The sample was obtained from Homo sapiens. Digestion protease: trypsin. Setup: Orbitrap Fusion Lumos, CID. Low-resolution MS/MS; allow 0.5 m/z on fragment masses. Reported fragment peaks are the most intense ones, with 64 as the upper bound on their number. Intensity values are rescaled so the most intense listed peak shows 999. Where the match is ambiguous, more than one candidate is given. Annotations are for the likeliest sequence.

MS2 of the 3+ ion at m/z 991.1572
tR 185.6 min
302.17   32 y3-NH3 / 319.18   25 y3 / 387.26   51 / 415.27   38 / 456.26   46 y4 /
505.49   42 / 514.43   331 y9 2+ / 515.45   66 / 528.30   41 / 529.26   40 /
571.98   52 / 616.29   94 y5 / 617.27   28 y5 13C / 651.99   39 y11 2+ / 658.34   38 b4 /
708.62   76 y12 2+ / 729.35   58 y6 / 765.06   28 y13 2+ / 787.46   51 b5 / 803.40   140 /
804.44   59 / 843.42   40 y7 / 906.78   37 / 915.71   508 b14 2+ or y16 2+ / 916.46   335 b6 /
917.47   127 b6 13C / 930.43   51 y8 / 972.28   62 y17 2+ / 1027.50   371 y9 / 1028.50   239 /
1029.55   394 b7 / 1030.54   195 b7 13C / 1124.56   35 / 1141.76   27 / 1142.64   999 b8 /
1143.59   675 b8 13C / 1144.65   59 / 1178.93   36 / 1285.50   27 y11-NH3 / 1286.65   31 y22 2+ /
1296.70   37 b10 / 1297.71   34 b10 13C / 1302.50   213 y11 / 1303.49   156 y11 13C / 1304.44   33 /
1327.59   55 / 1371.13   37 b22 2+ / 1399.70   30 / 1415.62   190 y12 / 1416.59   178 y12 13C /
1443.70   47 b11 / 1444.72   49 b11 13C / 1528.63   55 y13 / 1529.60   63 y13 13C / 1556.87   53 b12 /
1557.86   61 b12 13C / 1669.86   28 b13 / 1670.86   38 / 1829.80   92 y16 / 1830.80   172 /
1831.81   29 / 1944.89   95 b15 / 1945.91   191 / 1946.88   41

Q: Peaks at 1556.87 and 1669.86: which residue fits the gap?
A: Delta = 112.99; match: leucine or isoleucine (L/I) (residue mass 113.08).

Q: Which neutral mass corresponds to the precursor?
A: 2970.450 Da [(m/z − 1.00728) × 3].

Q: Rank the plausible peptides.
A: [TMT6plex]-GIEEEEILPGFILC[Carbamidomethyl]DPSNLC[Carbamidomethyl]HSGR, near certain